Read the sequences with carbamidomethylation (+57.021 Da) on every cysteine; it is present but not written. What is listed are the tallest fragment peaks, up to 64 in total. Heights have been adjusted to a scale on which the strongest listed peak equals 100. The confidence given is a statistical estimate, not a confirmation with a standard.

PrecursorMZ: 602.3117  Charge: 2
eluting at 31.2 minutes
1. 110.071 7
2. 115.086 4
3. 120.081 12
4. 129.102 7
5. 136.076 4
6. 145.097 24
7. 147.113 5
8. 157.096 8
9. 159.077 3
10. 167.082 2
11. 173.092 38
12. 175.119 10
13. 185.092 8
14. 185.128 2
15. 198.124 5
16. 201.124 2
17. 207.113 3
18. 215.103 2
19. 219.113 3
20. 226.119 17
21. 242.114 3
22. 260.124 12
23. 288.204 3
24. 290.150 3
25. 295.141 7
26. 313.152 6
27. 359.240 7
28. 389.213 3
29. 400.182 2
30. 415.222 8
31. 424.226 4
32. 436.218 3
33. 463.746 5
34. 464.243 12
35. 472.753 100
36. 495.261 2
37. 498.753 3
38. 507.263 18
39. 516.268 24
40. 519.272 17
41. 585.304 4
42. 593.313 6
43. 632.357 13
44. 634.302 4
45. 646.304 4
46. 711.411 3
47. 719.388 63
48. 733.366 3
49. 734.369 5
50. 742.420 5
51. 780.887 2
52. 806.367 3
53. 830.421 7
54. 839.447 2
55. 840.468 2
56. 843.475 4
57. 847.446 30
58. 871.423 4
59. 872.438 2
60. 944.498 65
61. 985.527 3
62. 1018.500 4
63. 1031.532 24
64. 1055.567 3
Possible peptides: {"TASPQSLCALR": 0.99}
Elemental formula: C49H86N16O17S
Calculated monoisotopic mass: 1202.6078 Da
Intensity explained: 82%
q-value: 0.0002
Protein: Alpha-2-macroglobulin (A2M, Q7SIH1)
Residues: 588-598
Protein's organism: Bos taurus
Cleavage: one end was not made by the enzyme
Fragment annotation:
1. 110.071 7 [?]
2. 115.086 4 [?]
3. 120.081 12 [?]
4. 129.102 7 [?]
5. 136.076 4 [?]
6. 145.097 24 [a2+]
7. 147.113 5 [?]
8. 157.096 8 [internal-SP-CO]
9. 159.077 3 [internal-AS]
10. 167.082 2 [internal-SP-H2O]
11. 173.092 38 [b2+]
12. 175.119 10 [y1+]
13. 185.092 8 [internal-SP]
14. 185.128 2 [internal-AL]
15. 198.124 5 [internal-PQ-CO]
16. 201.124 2 [internal-SL]
17. 207.113 3 [?]
18. 215.103 2 [?]
19. 219.113 3 [?]
20. 226.119 17 [internal-PQ]
21. 242.114 3 [b3-H2O+]
22. 260.124 12 [b3+]
23. 288.204 3 [y2+]
24. 290.150 3 [?]
25. 295.141 7 [internal-SPQ-H2O]
26. 313.152 6 [internal-SPQ]
27. 359.240 7 [y3+]
28. 389.213 3 [?]
29. 400.182 2 [internal-SPQS]
30. 415.222 8 [y7-H2O++]
31. 424.226 4 [y7++]
32. 436.218 3 [?]
33. 463.746 5 [y8-H2O++]
34. 464.243 12 [y8-NH3++]
35. 472.753 100 [y8++]
36. 495.261 2 [?]
37. 498.753 3 [?]
38. 507.263 18 [y9-H2O++]
39. 516.268 24 [y9++]
40. 519.272 17 [y4+]
41. 585.304 4 [?]
42. 593.313 6 [?]
43. 632.357 13 [y5+]
44. 634.302 4 [?]
45. 646.304 4 [?]
46. 711.411 3 [?]
47. 719.388 63 [y6+]
48. 733.366 3 [?]
49. 734.369 5 [?]
50. 742.420 5 [?]
51. 780.887 2 [?]
52. 806.367 3 [?]
53. 830.421 7 [y7-NH3+]
54. 839.447 2 [?]
55. 840.468 2 [?]
56. 843.475 4 [?]
57. 847.446 30 [y7+]
58. 871.423 4 [?]
59. 872.438 2 [?]
60. 944.498 65 [y8+]
61. 985.527 3 [?]
62. 1018.500 4 [?]
63. 1031.532 24 [y9+]
64. 1055.567 3 [?]

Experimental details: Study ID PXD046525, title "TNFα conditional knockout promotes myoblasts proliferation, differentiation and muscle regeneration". Source species: Mus musculus. Nuclear/cytoplasmic protein kit extraction, sonication, acetone precipitation, trypsin digestion, DTT/IAA; nanoLC (EASY-nLC 1200, 25 cm C18, 90 min gradient) on Orbitrap Exploris 480 with FAIMS (-45/-65 V), DDA top-25 HCD. Conditions of this sample: material: primary myoblasts; genotype: floxed control (Tnf flox); time: 2 days differentiation; extract: cytoplasmic protein fraction. Enzyme used for proteolysis: trypsin. Data were collected with HCD fragmentation on Orbitrap Exploris 480.